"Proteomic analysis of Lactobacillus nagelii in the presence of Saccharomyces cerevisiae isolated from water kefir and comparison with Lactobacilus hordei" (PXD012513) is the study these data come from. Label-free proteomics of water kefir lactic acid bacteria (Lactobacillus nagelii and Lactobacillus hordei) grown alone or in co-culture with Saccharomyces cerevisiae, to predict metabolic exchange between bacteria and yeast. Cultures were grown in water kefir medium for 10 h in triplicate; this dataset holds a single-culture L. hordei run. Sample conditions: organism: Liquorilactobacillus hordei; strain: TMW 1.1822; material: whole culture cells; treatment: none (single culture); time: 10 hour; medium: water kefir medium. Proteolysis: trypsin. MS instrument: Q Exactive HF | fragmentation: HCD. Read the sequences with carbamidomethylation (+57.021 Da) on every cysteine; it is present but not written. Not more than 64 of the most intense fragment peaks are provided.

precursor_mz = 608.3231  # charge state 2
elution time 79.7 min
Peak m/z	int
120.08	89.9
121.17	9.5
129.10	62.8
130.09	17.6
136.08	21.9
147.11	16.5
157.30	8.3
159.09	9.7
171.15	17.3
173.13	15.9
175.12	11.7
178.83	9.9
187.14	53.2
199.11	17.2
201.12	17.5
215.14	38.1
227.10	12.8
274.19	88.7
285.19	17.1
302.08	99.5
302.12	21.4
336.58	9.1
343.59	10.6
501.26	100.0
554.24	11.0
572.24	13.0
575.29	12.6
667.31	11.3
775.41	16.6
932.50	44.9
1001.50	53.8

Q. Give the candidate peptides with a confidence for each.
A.
* LTPETVWDVR | 99%

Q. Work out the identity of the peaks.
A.
175.12: y1
274.19: y2
575.29: y4
775.41: y6
1001.50: y8
501.26: y8^2
215.14: b2
187.14: a2
173.13: internal TV-CO
199.11: internal TP
201.12: internal TV
227.10: internal PE
159.09: imm W